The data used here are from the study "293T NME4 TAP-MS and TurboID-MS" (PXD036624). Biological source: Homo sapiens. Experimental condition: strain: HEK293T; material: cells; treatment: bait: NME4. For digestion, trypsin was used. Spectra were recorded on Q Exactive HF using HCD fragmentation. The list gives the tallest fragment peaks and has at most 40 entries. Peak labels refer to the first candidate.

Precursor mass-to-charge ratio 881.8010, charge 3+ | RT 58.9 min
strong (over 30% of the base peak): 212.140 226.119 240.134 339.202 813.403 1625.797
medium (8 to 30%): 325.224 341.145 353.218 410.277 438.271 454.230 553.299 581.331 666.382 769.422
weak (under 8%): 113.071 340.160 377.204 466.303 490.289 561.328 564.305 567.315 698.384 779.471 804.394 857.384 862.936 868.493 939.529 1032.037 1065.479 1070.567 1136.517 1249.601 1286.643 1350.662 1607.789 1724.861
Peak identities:
- 377.204: y3 +TEK
- 490.289: y4 +L
- 561.328: y5 +A
- 698.384: y6 +H
- 769.422: y7 +A
- 868.493: y8 +V
- 939.529: y9 +A
- 1070.567: y10 +M
- 1286.643: y12 +SE
- 1625.797: y17
- 813.403: y17++
- 1724.861: y18 +V
- 862.936: y18++
- 1032.037: y21++ +PQL
- 240.134: b2 +[Delta:H(2)C(2)]-NV
- 353.218: b3 +L
- 466.303: b4 +L
- 581.331: b5 +D
- 1607.789: y17-H2O
- 804.394: y17-H2O++
- 564.305: b5-NH3
- 113.071: a1
- 212.140: a2
- 325.224: a3
- 226.119: internal-PQ
- 339.202: internal-PQL
- 340.160: internal-PGGGA
- 341.145: internal-DPQ
- 438.271: internal-PQLV
- 454.230: internal-LDPQ
Proposed sequence: [Delta:H(2)C(2)]-NVLLDPQLVPGGGASEMAVAHALTEK
Est. probability: 0.85
Not ruled out: anything else, 0.15
Monoisotopic mass: 2642.3738 Da
Precursor error: +2.8 ppm
Intensity explained: 89%
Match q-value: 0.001
Organism: Homo sapiens
Precursor neutral mass: 2642.381 Da
Order not fixed by the main ion series: N1-V2, P6-L8, P10-A14, S15-E16, T24-K26